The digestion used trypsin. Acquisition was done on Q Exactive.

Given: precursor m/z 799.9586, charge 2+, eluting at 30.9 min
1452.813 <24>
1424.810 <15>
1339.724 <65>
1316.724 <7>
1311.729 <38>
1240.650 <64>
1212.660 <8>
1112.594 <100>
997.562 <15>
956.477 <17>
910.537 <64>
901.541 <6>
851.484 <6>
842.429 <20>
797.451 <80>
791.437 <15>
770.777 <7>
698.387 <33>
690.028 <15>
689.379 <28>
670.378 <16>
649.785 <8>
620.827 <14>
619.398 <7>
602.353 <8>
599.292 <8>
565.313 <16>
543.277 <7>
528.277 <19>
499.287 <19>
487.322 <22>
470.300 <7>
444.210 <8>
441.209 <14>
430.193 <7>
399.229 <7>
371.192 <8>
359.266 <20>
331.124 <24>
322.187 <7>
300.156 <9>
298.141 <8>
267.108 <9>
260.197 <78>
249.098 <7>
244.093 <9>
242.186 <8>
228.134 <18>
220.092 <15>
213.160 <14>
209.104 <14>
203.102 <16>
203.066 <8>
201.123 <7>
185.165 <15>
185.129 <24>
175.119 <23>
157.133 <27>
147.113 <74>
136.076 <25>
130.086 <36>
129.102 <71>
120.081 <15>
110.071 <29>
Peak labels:
y_1 +K 147.11
y_2 +L 260.20
y_3 +V 359.27
y_4 +Q 487.32
y_5 +D 602.35
y_6 +S 689.38
y_8 +VL 901.54
b_3 +IRE 399.23
b_4 +E 528.28
b_6 +GI 698.39
b_7 +V 797.45
b_8 +L 910.54
b_9 +S 997.56
b_9²⁺ 499.29
b_10 +D 1112.59
b_11 +Q 1240.65
b_11²⁺ 620.83
b_12 +V 1339.72
b_12²⁺ 670.38
b_13 +L 1452.81
y_1-H2O 129.10
y_1-NH3 130.09
y_2-H2O 242.19
y_4-NH3 470.30
y_12-H2O 1311.73
a_11 1212.66
a_13 1424.81
p-NH3²⁺ 791.44
int. IV-CO 185.17
int. LS 201.12
int. SD 203.07
int. IV 213.16
int. QV 228.13
int. DQ 244.09
int. EGI 300.16
int. SDQ 331.12
int. SDQV 430.19
int. LSDQ 444.21
Rank 1: IREEGIVLSDQVLK
How sure: 0.99
Modified residues: none; Molecular formula: C70H123N19O23; Precursor mass error: -0.8 ppm; Backbone bonds with an ion: 10 of 13; Order taken from the database: I1-E3, G5-I6